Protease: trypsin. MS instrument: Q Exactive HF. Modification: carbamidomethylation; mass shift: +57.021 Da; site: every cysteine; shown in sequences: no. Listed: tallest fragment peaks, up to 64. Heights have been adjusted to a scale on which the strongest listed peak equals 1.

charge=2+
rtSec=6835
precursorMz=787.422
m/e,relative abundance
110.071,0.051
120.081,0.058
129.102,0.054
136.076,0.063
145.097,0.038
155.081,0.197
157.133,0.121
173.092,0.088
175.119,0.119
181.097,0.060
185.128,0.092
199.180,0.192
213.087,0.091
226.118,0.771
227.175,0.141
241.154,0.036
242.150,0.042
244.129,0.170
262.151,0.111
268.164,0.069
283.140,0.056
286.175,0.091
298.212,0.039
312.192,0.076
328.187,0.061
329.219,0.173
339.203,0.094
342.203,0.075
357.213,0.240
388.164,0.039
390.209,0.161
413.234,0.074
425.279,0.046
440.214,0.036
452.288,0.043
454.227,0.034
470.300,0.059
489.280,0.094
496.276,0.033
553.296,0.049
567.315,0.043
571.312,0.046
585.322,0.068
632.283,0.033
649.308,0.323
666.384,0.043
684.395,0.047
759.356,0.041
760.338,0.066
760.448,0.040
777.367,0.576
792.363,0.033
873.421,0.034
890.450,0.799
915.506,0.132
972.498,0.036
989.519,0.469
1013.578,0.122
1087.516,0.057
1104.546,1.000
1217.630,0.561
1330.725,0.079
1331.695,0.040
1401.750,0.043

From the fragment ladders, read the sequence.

The precursor appears at m/z 787.422 with charge 2+; its neutral mass is 1572.829 Da.

In the y series, reading runs from the C-terminus and begins at water plus a proton (19.018):
y1 175.119: +156.101 = R
y2 262.151: +87.032 = S
y3 390.209: +128.058 = Q
y4 489.280: +99.071 = V
y5 649.308: +160.028 = C(+57.02)
y6 777.367: +128.059 = Q
y7 890.450: +113.083 = L/I
y8 989.519: +99.069 = V
y9 1104.546: +115.027 = D
y10 1217.630: +113.084 = L/I
y11 1330.725: +113.095 = L/I
y12 1401.750: +71.025 = A
Last y ion to whole peptide (MH+): 172.09 = a gap consistent with A + T

b series, N-terminal end first, starting from the mass of a proton (1.007):
b2 173.092: +172.085 = a gap consistent with A + T
b3 244.129: +71.037 = A
b4 357.213: +113.084 = L/I
b5 470.300: +113.087 = L/I
b6 585.322: +115.022 = D
b7 684.395: +99.073 = V

These steps get as far as <gap 172.085>ALLDVLQCVQSR, leaving the gaps open. Any L could be I.

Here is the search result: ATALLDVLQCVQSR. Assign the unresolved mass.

172.085 Da is AT, whose residues add up to 172.085.
Peptide mass: 1572.829 Da (calculated).

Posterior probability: 99%
Peak assignments:
145.097  a2
155.081  b2-H2O
157.133  int AL-CO
173.092  b2
175.119  y1
185.128  int AL
199.180  int LL-CO
226.118  b3-H2O
227.175  int LL
242.150  int LQ
244.129  b3
262.151  y2
268.164  int TAL-H2O
286.175  int TAL
298.212  int ALL
328.187  int LDV
329.219  a4
339.203  b4-H2O
342.203  int LLD
357.213  b4
388.164  int QCV
390.209  y3
452.288  b5-H2O
470.300  b5
489.280  y4
567.315  b6-H2O
585.322  b6
632.283  y5-NH3
649.308  y5
666.384  b7-H2O
684.395  b7
759.356  y6-H2O
760.338  y6-NH3
777.367  y6
873.421  y7-NH3
890.450  y7
972.498  y8-NH3
989.519  y8
1087.516  y9-NH3
1104.546  y9
1217.630  y10
1330.725  y11
1401.750  y12